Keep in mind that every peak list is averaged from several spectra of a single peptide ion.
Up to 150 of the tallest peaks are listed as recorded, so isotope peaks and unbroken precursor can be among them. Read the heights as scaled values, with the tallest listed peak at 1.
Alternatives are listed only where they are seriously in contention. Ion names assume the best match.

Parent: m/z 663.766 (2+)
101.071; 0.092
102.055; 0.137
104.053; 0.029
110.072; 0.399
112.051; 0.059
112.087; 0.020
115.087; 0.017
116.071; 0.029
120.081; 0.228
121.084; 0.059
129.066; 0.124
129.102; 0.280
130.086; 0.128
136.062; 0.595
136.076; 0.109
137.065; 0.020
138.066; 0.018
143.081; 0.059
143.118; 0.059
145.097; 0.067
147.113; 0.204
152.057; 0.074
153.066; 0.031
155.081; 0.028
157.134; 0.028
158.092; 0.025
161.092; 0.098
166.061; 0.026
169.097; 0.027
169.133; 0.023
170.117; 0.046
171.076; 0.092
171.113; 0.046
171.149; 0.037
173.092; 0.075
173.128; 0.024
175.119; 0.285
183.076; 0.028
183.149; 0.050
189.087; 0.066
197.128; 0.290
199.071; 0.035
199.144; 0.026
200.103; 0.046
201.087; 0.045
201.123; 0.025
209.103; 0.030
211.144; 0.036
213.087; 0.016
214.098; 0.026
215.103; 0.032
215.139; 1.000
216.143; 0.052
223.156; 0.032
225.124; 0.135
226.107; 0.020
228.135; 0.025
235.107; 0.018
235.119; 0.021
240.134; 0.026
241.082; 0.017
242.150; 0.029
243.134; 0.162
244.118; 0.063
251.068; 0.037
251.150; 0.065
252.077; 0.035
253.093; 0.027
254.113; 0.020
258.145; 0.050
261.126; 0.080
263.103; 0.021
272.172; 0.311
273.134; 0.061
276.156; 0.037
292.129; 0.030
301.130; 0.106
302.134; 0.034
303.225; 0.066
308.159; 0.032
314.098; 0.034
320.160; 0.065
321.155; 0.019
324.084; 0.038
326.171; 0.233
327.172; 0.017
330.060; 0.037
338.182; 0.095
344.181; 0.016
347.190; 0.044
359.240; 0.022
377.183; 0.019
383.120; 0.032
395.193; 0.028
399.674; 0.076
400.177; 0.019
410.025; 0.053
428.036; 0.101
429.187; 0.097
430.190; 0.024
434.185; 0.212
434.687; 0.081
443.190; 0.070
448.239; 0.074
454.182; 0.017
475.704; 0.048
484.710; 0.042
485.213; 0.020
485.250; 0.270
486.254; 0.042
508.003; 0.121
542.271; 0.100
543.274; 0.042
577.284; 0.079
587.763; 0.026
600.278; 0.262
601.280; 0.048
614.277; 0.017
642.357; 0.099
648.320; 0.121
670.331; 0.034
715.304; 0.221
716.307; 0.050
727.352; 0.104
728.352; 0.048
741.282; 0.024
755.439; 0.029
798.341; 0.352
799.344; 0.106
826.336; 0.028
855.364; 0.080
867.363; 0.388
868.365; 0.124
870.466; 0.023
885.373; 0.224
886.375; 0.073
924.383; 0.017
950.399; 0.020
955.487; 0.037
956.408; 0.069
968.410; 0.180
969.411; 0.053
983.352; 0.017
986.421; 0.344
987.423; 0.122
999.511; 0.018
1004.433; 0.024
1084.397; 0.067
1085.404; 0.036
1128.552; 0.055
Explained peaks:
175.119: y(1) +R
338.182: y(2) +Y
485.250: y(3) +F
600.278: y(4) +D
715.304: y(5) +D
983.352: y(7) +ST(ph)
1084.397: y(8) +T
243.134: b(2) +EI
344.181: b(3) +T
158.092: y(1)-NH3
321.155: y(2)-NH3
798.341: y(6)-H3PO4
399.674: y(6)-H3PO4++
885.373: y(7)-H3PO4
443.190: y(7)-H3PO4++
986.421: y(8)-H3PO4
225.124: b(2)-H2O
326.171: b(3)-H2O
102.055: a(1)
215.139: a(2)
112.087: R-NH3 immonium
120.081: F immonium
136.076: Y immonium
121.084: F immonium 13C
216.143: a(2) 13C
327.172: b(3)-H2O 13C
400.177: y(6)-H3PO4++ 13C
486.254: y(3) 13C
601.280: y(4) 13C
716.307: y(5) 13C
799.344: y(6)-H3PO4 13C
886.375: y(7)-H3PO4 13C
987.423: y(8)-H3PO4 13C
1085.404: y(8) 13C
Top hit: EITST(ph)DDFYR
Match confidence: high, 98%
Elemental formula: C54H80N13O24P; Monoisotopic mass: 1325.5177 Da; Intensity explained: 39%; Bond coverage: 7 of 9; Protein match: Pyruvate kinase I (pykF, P0AD61); Protein positions: 422-431; Order not fixed by the main ion series: E1-I2, S4-T5

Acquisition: The biological source of the sample is Escherichia coli. Fragmentation mode: HCD.